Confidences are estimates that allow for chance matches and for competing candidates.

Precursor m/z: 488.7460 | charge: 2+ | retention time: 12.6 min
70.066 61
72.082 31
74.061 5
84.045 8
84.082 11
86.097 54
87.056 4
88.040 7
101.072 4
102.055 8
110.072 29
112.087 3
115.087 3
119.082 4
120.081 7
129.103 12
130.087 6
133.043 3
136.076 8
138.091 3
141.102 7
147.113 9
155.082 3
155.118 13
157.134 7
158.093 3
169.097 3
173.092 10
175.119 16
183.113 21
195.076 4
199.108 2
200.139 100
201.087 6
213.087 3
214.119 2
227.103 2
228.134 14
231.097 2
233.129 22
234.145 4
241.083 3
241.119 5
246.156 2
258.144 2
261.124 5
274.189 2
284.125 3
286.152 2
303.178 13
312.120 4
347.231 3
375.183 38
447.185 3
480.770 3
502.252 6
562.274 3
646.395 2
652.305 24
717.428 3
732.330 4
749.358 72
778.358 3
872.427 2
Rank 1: NLPYGEQR
Posterior probability: 95%
Alternative assignments: none
Modified residues: none
Molecular formula: C42H65N13O14
Error: +0.1 ppm
Taxon: Myxococcus xanthus
Precursor neutral mass: 975.477 Da
Residues whose order the peaks leave open: N1-L2, Y4-E6
Marked peaks:
70.066 imm(P)
84.045 imm(E-H2O)
86.097 imm(L/I)
87.056 a1
101.072 imm(Q)
102.055 imm(E)
112.087 imm(R-NH3)
136.076 imm(Y)
158.093 y1-NH3
175.119 y1
200.139 a2
228.134 b2
233.129 internal PY-CO
261.124 internal PY
286.152 y2-NH3
303.178 y2
375.183 y6 2+
447.185 internal PYGE
652.305 y5
732.330 y6-NH3
749.358 y6

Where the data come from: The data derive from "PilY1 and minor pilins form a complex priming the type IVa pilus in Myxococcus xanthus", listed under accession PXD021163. The sample was taken from Myxococcus xanthus DK 1622. Conditions of this sample: strain: DK1622 derivative. The proteins underwent trypsin digestion. For these measurements the instrument was Q Exactive.